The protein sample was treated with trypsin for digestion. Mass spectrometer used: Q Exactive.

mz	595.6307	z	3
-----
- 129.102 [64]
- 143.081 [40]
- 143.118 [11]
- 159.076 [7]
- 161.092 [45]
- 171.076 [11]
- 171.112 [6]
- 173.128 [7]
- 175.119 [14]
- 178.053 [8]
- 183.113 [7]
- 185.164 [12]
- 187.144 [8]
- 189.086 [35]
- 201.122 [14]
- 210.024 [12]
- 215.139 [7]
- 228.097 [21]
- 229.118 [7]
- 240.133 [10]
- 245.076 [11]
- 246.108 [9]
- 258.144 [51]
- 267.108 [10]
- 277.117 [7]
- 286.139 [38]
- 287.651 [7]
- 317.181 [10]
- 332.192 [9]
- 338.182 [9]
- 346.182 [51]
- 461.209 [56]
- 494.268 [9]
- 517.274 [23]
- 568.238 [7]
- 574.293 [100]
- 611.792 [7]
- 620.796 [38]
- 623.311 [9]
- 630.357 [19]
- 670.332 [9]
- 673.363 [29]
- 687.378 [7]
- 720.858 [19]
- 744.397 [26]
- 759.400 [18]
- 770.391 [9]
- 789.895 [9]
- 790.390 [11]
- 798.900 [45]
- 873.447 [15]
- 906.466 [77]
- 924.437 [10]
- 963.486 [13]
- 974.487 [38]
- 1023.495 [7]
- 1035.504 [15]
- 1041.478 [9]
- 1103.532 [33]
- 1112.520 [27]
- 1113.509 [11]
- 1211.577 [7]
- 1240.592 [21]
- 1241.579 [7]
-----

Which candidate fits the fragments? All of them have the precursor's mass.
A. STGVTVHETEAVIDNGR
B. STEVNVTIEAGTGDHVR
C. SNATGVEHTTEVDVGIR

The answer is A, STGVTVHETEAVIDNGR.

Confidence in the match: secure
Annotated peaks: int(AV-CO) 143.118, int(TG) 159.076, a2 161.092, b2-H2O 171.076, int(AV) 171.112, int(VT-CO) 173.128, y1 175.119, int(VT-H2O) 183.113, b2 189.086, int(VT) 201.122, b3-H2O 228.097, int(ID) 229.118, int(TGV-H2O) 240.133, b3 246.108, int(TGV) 258.144, int(HE) 267.108, y5 2+ 287.651, int(TVH) 338.182, y3 346.182, y4 461.209, y5 574.293, y11-H2O 2+ 611.792, y11 2+ 620.796, y12 2+ 670.332, y6 673.363, y13 2+ 720.858, y7 744.397, y14 2+ 770.391, y15-H2O 2+ 789.895, y15-NH3 2+ 790.390, y15 2+ 798.900, y8 873.447, y9 974.487, b10 1041.478, y10 1103.532, b11 1112.520, b12 1211.577, y11 1240.592